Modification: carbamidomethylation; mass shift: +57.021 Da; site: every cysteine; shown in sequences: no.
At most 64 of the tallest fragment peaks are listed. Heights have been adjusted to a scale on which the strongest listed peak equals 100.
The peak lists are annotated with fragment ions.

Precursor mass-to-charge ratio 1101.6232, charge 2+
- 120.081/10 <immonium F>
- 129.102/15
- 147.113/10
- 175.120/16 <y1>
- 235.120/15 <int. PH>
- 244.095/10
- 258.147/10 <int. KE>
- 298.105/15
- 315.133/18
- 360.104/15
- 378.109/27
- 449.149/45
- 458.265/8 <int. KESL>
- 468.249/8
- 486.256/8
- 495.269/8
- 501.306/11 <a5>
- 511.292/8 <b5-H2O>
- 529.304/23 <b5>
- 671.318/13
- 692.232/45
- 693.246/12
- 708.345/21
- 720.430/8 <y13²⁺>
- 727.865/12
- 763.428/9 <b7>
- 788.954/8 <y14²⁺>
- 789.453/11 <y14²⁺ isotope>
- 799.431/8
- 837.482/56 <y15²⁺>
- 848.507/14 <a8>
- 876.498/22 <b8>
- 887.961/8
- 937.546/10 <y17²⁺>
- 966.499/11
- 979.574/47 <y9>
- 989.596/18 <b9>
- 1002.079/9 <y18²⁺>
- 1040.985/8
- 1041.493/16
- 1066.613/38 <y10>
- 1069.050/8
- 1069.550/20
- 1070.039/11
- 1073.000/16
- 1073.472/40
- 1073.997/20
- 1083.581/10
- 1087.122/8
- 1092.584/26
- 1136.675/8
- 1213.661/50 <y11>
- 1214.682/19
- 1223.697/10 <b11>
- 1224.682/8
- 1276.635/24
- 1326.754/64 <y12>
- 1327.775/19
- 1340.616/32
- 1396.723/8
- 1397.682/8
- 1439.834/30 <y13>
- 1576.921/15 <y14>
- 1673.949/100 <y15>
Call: AKESLPHLLFSPHSGLSLLR (probable)
Molecular formula: C101H164N28O27
Theoretical neutral mass: 2201.2321 Da
Share of listed intensity explained: 50%
Bonds covered: 10 of 19
Observed mass: 2201.232 Da
Order taken from the database: A1-K2, S4-L5, P12-L19

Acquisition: The sample: run type: standard. Fragmented by HCD. No biological sample was used; the peptides were synthesised.